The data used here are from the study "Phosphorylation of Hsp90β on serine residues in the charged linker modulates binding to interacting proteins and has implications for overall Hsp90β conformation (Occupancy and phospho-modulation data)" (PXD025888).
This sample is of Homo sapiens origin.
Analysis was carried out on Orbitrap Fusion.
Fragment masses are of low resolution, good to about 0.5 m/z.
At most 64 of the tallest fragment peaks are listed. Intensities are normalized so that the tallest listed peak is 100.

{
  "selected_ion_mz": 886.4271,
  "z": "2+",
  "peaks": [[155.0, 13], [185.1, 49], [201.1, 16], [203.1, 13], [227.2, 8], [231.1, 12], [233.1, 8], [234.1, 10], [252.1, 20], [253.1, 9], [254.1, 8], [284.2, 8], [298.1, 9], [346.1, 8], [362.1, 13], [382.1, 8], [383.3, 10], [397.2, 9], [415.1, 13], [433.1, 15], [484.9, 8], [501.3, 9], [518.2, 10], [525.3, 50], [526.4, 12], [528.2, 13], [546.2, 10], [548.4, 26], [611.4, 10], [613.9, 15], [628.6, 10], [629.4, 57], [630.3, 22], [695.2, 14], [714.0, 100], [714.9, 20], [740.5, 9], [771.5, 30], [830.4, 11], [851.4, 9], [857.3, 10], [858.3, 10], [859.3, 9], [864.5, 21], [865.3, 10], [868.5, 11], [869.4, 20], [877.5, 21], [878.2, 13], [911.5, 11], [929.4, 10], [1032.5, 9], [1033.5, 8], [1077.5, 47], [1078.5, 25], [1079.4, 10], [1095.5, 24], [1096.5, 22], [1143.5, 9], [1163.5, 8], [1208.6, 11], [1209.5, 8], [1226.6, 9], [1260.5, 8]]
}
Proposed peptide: TEDSLMPEEEFLR[Label:13C(6)15N(4)]R[Label:13C(6)15N(4)]
Confidence in the match: near certain
Other contenders: -
PTMs: a heavy SILAC label on R13 and a heavy SILAC label on R14; Intensity explained: 43%; Bonds covered: 9 of 13; Order not shown by the fragments: T1-E2, P7-E8, F11-R13
Peak labels: {"y1+": 185.1, "a2+": 203.1, "b2+": 231.1, "b3+": 346.1, "b4-H2O+": 415.1, "b4+": 433.1, "a5+": 518.2, "b5-H2O+": 528.2, "b5+": 546.2, "y8++": 548.4, "y4+": 611.4, "y9++": 613.9, "y11++": 714.0, "y5+": 740.5, "y12++": 771.5, "y6-H2O+": 851.4, "y6+": 869.4, "parent-H2O++": 877.5, "b9+": 1032.5, "y8+": 1095.5, "b10-H2O+": 1143.5, "y9-H2O+": 1208.6, "y9-H2O+ M+1": 1209.5, "y9+": 1226.6}